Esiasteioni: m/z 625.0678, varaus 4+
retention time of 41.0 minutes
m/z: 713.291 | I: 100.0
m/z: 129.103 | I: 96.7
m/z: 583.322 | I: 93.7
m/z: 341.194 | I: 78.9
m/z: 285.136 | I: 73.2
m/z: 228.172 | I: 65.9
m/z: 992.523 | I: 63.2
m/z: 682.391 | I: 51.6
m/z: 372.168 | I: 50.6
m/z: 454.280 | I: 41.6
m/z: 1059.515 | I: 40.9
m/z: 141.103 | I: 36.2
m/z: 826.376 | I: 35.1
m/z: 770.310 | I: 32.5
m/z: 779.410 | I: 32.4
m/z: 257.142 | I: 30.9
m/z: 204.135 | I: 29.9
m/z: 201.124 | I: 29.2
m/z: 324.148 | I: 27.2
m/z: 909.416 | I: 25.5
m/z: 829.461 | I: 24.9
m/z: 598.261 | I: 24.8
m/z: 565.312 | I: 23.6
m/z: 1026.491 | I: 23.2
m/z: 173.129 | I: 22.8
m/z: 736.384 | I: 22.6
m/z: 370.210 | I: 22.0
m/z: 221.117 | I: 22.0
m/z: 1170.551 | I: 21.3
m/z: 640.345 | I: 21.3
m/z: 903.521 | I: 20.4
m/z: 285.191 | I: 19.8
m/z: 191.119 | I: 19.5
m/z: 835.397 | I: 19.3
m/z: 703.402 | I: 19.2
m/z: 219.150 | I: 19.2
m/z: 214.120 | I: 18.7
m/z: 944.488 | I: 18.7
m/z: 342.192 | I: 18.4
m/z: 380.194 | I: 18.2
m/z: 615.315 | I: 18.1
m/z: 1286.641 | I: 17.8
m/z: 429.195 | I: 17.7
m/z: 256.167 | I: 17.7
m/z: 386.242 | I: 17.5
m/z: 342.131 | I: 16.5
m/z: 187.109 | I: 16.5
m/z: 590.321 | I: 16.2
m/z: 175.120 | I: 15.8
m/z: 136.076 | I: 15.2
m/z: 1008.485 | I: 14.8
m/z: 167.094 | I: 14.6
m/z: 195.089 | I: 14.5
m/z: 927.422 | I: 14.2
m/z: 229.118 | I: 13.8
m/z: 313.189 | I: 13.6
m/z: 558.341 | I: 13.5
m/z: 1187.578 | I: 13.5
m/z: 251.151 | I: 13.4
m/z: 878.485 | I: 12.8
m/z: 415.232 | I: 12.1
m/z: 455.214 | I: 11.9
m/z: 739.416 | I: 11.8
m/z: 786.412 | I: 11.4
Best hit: HFSPEDLTVK[Carbamidomethyl]VQDDFVEIHGK
How sure: 0.90
Lower-ranked matches: n/a
Molecular formula: C112H169N29O36; Precursor error: +5.4 ppm; Bonds covered: 17 of 20; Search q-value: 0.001; From protein: Alpha-crystallin A chain (CRYAA, P02489); Position in protein: 79-99; Protein's organism: Homo sapiens; Measured neutral mass: 2496.242 Da
Identified fragments: 204.135 y2, 341.194 y3, 454.280 y4, 583.322 y5, 682.391 y6, 829.461 y7, 415.232 y7^2, 944.488 y8, 1059.515 y9, 1187.578 y10, 1286.641 y11, 736.384 y12^2, 285.136 b2, 372.168 b3, 598.261 b5, 713.291 b6, 826.376 b7, 927.422 b8, 1026.491 b9, 129.103 y1-H2O, 187.109 y2-NH3, 565.312 y5-H2O, 1170.551 y10-NH3, 909.416 b8-H2O, 455.214 b8-H2O^2, 1008.485 b9-H2O, 257.142 a2, 167.094 internal-HG-CO, 173.129 internal-TV-CO, 195.089 internal-HG, 201.124 internal-TV, 229.118 internal-DL, 251.151 internal-IH, 285.191 internal-VK[Carbamidomethyl], 342.131 internal-PED, 380.194 internal-EIH, 386.242 internal-TVK[Carbamidomethyl]

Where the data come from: This one is from Homo sapiens. The study quantifies dehydroalanine and dehydrobutyrine modifications on human lens proteins as a function of donor age and age-related nuclear cataract. Lenses from donors of different age groups, with or without cataract, were dissected into regions and fractionated by solubility before label-free proteomics. Proteins were cut into peptides with trypsin. Measured on Q Exactive (HCD).